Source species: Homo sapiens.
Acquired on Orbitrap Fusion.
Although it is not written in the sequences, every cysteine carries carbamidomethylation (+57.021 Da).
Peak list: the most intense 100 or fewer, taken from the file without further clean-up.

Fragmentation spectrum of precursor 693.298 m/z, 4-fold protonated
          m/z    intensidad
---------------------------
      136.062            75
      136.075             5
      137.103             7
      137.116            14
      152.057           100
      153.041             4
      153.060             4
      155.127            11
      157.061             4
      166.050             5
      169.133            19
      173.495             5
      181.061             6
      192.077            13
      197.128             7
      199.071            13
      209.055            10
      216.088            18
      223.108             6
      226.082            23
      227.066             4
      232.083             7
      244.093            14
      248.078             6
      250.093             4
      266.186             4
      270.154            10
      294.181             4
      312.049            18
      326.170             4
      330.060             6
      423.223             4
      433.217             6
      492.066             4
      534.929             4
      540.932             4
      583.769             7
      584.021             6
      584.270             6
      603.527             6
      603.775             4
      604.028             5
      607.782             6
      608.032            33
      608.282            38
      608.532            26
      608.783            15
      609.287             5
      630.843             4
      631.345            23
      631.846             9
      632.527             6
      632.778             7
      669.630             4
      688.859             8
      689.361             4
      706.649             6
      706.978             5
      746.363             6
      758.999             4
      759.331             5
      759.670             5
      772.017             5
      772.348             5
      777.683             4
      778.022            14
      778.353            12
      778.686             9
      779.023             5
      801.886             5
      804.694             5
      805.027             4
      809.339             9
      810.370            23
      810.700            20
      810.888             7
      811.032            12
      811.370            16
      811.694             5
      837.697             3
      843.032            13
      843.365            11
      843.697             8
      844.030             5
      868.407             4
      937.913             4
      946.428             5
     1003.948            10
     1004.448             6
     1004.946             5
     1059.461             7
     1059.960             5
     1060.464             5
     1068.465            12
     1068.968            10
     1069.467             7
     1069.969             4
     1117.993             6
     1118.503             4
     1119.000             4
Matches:
* ENPPVEDS[+79.9663]SDEDDK[+8.0142]R[+10.0083]NQGNLYDK[+8.0142] (leaning)
* ENPPVEDSS[+79.9663]DEDDK[+8.0142]R[+10.0083]NQGNLYDK[+8.0142] (doubtful)
The peaks do not settle the modification site.
Measured neutral mass: 2769.163 Da
Annotation for the first candidate: immonium Y 136.075, y1-H2O 137.116, y1 155.127, b2-H2O 226.082, b2-NH3 227.066, b2 244.093, y2 270.154, PPV internal 294.181, PVE internal 326.170, PPVE internal 423.223, y3 433.217, y13^3 540.932, y15^3 608.282, y10^2 631.345, y10^2 isotope 631.846, y21^4 632.527, y21^4 isotope 632.778, y11^2 688.859, y11^2 isotope 689.361, y12^2 746.363, y13-H2O^2 801.886, y13^2 810.888, y21^3 843.032, y21^3 isotope 843.365, y21^3 2nd isotope 843.697, y21^3 3rd isotope 844.030, y14^2 868.407, y16-H3PO4^2 946.428, y17-H3PO4^2 1003.948, y17-H3PO4^2 isotope 1004.448, y17-H3PO4^2 2nd isotope 1004.946, y18-H3PO4^2 1068.465, y18-H3PO4^2 isotope 1068.968, y18-H3PO4^2 2nd isotope 1069.467, y18-H3PO4^2 3rd isotope 1069.969, y19-H3PO4^2 1117.993, y19-H3PO4^2 isotope 1118.503, y19-H3PO4^2 2nd isotope 1119.000